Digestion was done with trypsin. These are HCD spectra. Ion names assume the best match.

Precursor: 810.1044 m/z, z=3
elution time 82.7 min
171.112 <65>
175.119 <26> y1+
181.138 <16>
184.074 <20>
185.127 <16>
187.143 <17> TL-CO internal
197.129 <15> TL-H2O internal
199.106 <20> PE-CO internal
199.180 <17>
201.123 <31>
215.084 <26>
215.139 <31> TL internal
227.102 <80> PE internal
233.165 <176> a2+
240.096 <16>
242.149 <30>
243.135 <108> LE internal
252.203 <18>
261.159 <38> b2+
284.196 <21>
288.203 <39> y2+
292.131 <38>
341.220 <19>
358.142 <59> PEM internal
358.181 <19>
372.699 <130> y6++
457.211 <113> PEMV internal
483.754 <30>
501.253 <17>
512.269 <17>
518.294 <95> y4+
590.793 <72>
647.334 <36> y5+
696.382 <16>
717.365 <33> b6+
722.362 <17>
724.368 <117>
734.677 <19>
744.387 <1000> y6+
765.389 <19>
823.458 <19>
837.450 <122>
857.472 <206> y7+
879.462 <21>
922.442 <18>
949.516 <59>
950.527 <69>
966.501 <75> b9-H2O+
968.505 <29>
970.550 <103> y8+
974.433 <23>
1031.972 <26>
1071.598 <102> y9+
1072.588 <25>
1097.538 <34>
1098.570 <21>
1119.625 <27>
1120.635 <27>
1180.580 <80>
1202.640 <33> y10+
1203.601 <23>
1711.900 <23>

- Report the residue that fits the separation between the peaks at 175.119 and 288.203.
  For a gap of 113.084, the match is leucine or isoleucine (L/I), with residue mass 113.084.

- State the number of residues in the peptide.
  The peptide is 21 residues long.

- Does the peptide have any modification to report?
  No.

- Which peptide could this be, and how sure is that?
  FIPEMVGPILEMTLIPETELR (confidence 99%)

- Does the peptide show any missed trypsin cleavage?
  No.

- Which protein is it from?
  Dedicator of cytokinesis protein 1 (DOCK1, Q14185), residues 1080 to 1100.

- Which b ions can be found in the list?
  b2 and b6.